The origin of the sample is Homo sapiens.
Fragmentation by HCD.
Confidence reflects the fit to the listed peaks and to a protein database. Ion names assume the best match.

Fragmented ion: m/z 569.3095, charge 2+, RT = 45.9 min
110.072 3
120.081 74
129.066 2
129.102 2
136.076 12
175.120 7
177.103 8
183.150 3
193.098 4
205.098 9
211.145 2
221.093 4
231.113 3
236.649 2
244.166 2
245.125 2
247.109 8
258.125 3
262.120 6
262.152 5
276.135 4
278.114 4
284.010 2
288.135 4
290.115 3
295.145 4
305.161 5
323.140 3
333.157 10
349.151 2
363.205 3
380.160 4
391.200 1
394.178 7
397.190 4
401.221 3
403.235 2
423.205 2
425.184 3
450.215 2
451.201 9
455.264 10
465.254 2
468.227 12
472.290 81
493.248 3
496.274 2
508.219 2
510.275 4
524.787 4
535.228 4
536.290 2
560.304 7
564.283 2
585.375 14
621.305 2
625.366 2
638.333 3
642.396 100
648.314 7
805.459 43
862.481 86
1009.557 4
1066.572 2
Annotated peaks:
175.120,y1 +R
262.152,y2 +S
472.290,y4 +PI
585.375,y5 +L
642.396,y6 +G
805.459,y7 +Y
403.235,y7^2+
862.481,y8 +G
1009.557,y9 +F
1066.572,y10 +G
129.066,b2 +AG
276.135,b3 +F
333.157,b4 +G
245.125,y2-17
455.264,y4-17
625.366,y6-17
496.274,y9-18^2+
524.787,y10-18^2+
258.125,b3-18
535.228,b6-18
648.314,b7-18
305.161,a4
560.304,precursor-18^2+
177.103,int GF-28
183.150,int LP-28
193.098,int GY-28
205.098,int GF
211.145,int LP
221.093,int GY
262.120,int GFG
278.114,int GYG
391.200,int GYGL
425.184,int GFGY
120.081,F immonium
136.076,Y immonium
First choice: AGFGYGLPISR, 99%
Modifications: none
Chemical formula: C53H80N14O14
Calculated mass: 1136.5978 Da
Backbone bonds with an ion: 9 of 10
Observed mass: 1136.604 Da
Residues whose order the peaks leave open: P8-I9